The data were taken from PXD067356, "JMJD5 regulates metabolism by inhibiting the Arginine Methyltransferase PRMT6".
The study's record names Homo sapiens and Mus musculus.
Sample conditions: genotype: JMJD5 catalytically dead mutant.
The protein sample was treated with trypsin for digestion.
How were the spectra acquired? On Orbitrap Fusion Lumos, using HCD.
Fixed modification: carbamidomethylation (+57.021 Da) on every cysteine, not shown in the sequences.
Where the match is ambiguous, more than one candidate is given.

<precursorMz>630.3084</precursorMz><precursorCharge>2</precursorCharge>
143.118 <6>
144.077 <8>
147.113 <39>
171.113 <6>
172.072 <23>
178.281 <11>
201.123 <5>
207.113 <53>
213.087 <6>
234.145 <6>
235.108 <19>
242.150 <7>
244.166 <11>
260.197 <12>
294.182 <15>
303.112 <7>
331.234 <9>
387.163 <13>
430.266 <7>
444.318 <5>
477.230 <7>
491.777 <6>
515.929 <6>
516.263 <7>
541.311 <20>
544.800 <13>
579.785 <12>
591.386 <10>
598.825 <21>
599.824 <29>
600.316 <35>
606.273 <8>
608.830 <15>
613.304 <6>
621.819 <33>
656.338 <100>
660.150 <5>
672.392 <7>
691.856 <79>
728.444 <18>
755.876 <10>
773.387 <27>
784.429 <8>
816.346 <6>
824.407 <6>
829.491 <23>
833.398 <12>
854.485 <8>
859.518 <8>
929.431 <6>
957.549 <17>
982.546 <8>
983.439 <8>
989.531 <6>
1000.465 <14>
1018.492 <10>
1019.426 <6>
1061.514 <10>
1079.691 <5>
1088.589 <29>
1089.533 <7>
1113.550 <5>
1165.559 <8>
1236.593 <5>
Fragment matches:
147.113 y1
171.113 a2
477.230 y5
579.785 y11^2+
606.273 y6
833.398 y8
1061.514 y10
Possible peptides: {"TPDINIEGSEGK": 0.75}